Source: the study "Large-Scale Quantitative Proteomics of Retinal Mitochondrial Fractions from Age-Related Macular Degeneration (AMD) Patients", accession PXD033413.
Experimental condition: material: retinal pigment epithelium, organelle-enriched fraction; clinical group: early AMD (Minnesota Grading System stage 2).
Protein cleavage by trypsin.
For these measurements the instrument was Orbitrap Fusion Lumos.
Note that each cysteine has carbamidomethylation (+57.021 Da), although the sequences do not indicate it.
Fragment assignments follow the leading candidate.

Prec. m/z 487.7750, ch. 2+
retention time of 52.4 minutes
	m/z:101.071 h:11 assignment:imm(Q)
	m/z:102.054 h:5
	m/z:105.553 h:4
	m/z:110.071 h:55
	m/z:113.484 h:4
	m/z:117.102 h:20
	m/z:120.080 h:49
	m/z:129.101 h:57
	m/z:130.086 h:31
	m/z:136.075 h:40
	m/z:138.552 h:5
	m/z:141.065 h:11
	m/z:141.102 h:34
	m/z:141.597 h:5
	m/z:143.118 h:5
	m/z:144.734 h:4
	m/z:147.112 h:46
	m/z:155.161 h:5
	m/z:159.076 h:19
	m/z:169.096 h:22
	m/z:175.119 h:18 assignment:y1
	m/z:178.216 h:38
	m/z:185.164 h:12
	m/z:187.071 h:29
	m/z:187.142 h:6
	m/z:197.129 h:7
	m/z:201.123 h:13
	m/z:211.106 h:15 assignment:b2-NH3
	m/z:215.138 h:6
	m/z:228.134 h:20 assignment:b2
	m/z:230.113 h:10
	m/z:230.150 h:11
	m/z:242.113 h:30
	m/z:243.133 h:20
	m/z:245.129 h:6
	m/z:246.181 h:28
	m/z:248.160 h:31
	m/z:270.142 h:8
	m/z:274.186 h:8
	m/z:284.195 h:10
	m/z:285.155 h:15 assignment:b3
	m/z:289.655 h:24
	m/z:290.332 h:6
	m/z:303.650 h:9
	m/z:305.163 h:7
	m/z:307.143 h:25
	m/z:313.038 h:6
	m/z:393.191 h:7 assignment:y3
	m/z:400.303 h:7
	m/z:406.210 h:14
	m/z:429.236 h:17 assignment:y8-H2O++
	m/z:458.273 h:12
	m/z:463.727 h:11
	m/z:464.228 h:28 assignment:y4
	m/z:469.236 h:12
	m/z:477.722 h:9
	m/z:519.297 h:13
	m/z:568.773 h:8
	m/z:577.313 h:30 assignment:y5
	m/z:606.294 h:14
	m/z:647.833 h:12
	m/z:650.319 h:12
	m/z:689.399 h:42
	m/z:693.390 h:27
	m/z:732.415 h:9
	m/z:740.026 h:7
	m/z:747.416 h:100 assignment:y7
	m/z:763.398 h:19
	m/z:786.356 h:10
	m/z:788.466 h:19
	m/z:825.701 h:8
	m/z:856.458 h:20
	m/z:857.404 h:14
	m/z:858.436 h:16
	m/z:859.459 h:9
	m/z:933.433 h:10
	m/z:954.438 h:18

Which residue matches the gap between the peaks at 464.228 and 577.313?
The observed gap, 113.085, agrees with the residue mass of leucine or isoleucine (L/I), 113.084.

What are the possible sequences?
* VQGILAMSR	0.99

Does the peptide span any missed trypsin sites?
Count: 0.

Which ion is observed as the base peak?
m/z 747.416 is due to y7, that is, the last 7 residues (GILAMSR), charge 1+.

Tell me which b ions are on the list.
b2 and b3.